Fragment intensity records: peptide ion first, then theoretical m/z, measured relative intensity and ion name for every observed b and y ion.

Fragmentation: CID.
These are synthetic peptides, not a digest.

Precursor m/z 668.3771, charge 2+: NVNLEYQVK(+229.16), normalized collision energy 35
214.1186 7 b2
328.1616 12 b3
376.2757 100 y1
441.2456 19 b4
475.3441 55 y2
504.8000 1 y6^2+
561.8215 44 y7^2+
570.2882 34 b5
603.4027 54 y3
611.3557 5 y8^2+
733.3515 22 b6
766.4661 82 y4
861.4101 22 b7
895.5087 51 y5
960.4785 44 b8
1008.5927 15 y6
1122.6356 16 y7

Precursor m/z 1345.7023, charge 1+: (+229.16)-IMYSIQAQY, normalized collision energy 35
474.2948 12 b2
637.3581 22 b3
724.3901 36 b4
837.4742 37 b5
965.5328 89 b6
1003.4553 2 y8
1036.5698 81 b7
1164.6284 100 b8

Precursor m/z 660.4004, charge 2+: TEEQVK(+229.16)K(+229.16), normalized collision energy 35
231.0975 4 b2
360.1401 3 b3
376.2757 100 y1
480.8340 5 y4^2+
488.1987 25 b4
545.3552 14 y5^2+
587.2672 38 b5
609.8765 100 y6^2+
733.5336 49 y2
832.6021 25 y3
944.5250 26 b6
960.6606 1 y4
1089.7032 15 y5

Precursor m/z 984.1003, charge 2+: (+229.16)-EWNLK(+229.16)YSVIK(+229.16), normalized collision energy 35
359.2128 14 b1
376.2757 43 y1
489.3598 25 y2
545.2921 12 b2
565.3422 5 b5^2+
588.4282 9 y3
598.3943 5 y6^2+
646.8738 4 b6^2+
654.9364 10 y7^2+
659.3350 22 b3
675.4603 37 y4
690.3898 21 b7^2+
711.9579 4 y8^2+
739.9240 19 b8^2+
772.4191 21 b4
796.4661 50 b9^2+
804.9975 100 y9^2+
838.5236 40 y5
1129.6770 50 b5
1195.7815 33 y6
1292.7404 32 b6
1308.8655 10 y7
1379.7723 19 b7
1422.9084 22 y8
1478.8408 46 b8
1591.9248 71 b9
1608.9878 31 y9

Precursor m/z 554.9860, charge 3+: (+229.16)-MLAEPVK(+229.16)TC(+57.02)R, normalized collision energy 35
175.1190 4 y1
335.1496 2 y2
361.2107 10 b1
397.2312 2 y4^2+
436.1973 3 y3
446.7654 2 y5^2+
474.2948 12 b2
495.2918 100 y6^2+
545.3318 13 b3
559.8131 2 y7^2+
595.3317 11 y8^2+
614.3804 22 b7^2+
651.8737 22 y9^2+
664.9042 8 b8^2+
674.3745 68 b4
744.9196 15 b9^2+
793.4552 2 y4
870.4957 2 b6
989.5764 5 y6
1118.6189 1 y7
1189.6560 1 y8

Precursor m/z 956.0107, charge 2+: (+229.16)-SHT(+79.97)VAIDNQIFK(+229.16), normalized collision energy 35
317.2022 7 b1
376.2757 22 y1
454.2611 14 b2
523.3442 28 y2
635.2751 5 b3
636.4282 98 y3
638.8768 7 y9^2+
694.8423 2 b10^2+
734.3436 9 b4
764.4868 9 y4
768.3765 82 b11^2+
797.9132 7 y11^2+
805.3807 22 b5
878.5297 100 y5
918.4647 31 b6
993.5566 30 y6
1033.4917 38 b7
1106.6407 30 y7
1147.5347 4 b8
1177.6779 87 y8
1275.5931 4 b9
1276.7462 63 y9
1388.6772 7 b10
1457.7603 5 y10
1535.7457 6 b11
1594.8192 3 y11

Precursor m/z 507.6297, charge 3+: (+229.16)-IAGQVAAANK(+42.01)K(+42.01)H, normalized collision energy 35
156.0768 6 y1
248.6475 28 y3^2+
305.6690 7 y4^2+
326.1823 33 y2
341.1876 20 y5^2+
343.2543 6 b1
376.7061 34 y6^2+
412.2247 35 y7^2+
414.2914 9 b2
461.7589 13 y8^2+
471.3128 28 b3
496.2878 40 y3
525.7881 4 y9^2+
554.2989 6 y10^2+
589.8174 4 y11^2+
598.3535 100 b10^2+
599.3714 90 b4
610.3307 71 y4
681.3679 61 y5
683.4062 51 b11^2+
698.4398 40 b5
752.4050 60 y6
769.4769 17 b6
823.4421 17 y7
840.5141 8 b7
911.5512 3 b8
922.5105 2 y8

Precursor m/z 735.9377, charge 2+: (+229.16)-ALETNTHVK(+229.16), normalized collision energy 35
301.2073 22 b1
376.2757 100 y1
414.2914 27 b2
464.7743 3 y6^2+
475.3441 56 y2
498.7692 6 b7^2+
529.2956 3 y7^2+
543.3340 56 b3
548.3034 5 b8^2+
585.8376 9 y8^2+
612.4031 43 y3
644.3817 14 b4
713.4507 68 y4
758.4246 20 b5
827.4937 19 y5
859.4723 31 b6
928.5413 76 y6
996.5312 60 b7
1057.5840 32 y7
1095.5996 42 b8
1170.6680 23 y8

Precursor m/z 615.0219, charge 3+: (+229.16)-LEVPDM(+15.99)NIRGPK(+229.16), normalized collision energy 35
472.2969 25 b2
530.3500 88 y3
571.3653 38 b3
588.3239 12 y8^2+
686.4510 12 y4
783.4450 100 b5